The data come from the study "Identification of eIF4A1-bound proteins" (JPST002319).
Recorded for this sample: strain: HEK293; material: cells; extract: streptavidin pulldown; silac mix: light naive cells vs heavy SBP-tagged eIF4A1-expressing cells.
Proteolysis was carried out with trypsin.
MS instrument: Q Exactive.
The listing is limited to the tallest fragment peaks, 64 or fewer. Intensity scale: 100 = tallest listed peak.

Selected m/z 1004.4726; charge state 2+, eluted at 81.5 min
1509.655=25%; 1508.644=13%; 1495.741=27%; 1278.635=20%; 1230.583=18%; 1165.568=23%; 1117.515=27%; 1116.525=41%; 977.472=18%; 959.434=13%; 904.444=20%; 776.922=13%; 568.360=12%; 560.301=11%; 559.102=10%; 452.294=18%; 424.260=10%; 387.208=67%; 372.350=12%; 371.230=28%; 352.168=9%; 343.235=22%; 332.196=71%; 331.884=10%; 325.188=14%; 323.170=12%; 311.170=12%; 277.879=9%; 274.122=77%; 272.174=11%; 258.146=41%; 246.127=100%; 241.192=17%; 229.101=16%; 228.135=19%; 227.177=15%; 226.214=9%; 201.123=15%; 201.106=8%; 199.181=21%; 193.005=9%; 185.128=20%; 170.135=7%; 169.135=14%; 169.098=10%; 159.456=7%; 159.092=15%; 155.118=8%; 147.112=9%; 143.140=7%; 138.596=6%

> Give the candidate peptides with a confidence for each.
C(cam)LLIDYNPDSQELDFR(+10)
Posterior probability: 99%
Lower-ranked matches: none

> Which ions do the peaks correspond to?
185.128 (y1+) | 199.181 (internal LL-CO) | 227.177 (internal LL) | 246.127 (a2+) | 274.122 (b2+) | 332.196 (y2+) | 387.208 (b3+) | 560.301 (y4+) | 904.444 (y7+) | 1116.525 (y9+) | 1230.583 (y10+) | 1508.644 (y12+)

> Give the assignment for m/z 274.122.
The peak at m/z 274.122 is assigned to b2+, which represents the first 2 residues (CL), charge 1+.

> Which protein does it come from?
Suppressor of SWI4 1 homolog (PPAN, Q9NQ55), residues 180 to 195.